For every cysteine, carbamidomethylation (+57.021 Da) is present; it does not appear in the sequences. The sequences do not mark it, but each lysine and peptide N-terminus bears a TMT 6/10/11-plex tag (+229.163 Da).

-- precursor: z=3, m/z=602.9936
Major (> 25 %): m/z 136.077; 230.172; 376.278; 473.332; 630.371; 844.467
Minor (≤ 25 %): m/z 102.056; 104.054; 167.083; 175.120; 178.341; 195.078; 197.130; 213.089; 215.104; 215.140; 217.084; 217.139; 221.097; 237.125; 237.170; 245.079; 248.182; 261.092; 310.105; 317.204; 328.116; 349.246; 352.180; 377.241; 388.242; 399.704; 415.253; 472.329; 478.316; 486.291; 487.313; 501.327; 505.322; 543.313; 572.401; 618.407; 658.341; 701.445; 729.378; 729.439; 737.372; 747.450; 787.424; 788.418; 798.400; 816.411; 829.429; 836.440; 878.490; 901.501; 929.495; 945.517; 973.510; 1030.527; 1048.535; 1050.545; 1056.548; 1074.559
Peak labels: {"102.056": "Imm-E", "104.054": "Imm-M", "230.172": "whole tag", "376.278": "y1", "415.253": "b2", "486.291": "b3", "487.313": "y2-H2O", "505.322": "y2", "543.313": "b4", "618.407": "y3", "658.341": "b5", "729.378": "b6", "729.439": "y4-H2O", "747.450": "y4", "788.418": "a7", "798.400": "b7-H2O", "816.411": "b7", "878.490": "y5", "901.501": "a8", "929.495": "b8"}
Sequence: GQAGDASLMELEK
Match probability: 99%
Error: -0.5 ppm; Explained intensity: 38%; Bonds covered: 11 of 12; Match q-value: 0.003; Precursor neutral mass: 1805.959 Da; Cleavage: one end was not made by the enzyme; Order not fixed by the main ion series: G1-Q2

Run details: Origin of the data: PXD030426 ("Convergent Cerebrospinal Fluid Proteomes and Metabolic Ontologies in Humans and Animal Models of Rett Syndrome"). The study's record names Homo sapiens and Rattus norvegicus. Digest: trypsin. Recorded with HCD fragmentation (instrument: Orbitrap Fusion Lumos).